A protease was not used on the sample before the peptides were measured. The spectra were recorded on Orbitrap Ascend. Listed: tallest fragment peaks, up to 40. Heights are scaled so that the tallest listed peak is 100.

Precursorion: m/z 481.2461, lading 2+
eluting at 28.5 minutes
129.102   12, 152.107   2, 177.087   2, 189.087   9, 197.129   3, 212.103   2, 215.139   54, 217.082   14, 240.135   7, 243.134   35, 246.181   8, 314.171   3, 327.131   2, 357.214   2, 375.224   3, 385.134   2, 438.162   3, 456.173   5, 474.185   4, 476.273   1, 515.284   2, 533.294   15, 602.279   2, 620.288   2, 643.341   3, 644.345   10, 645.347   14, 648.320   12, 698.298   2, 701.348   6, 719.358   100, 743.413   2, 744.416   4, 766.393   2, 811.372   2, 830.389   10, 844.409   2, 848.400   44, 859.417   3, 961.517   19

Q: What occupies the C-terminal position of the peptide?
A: That is valine (V).

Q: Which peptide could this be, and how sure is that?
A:
#1 LEADGTEKV [99%]

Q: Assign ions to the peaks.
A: 246.181 (y2) | 375.224 (y3) | 476.273 (y4) | 533.294 (y5) | 648.320 (y6) | 719.358 (y7) | 848.400 (y8) | 243.134 (b2) | 314.171 (b3) | 844.409 (b8) | 357.214 (y3-H2O) | 515.284 (y5-H2O) | 701.348 (y7-H2O) | 830.389 (y8-H2O) | 698.298 (b7-H2O) | 215.139 (a2)

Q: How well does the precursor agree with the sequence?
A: Calc. m/z 481.2455, error +1.3 ppm.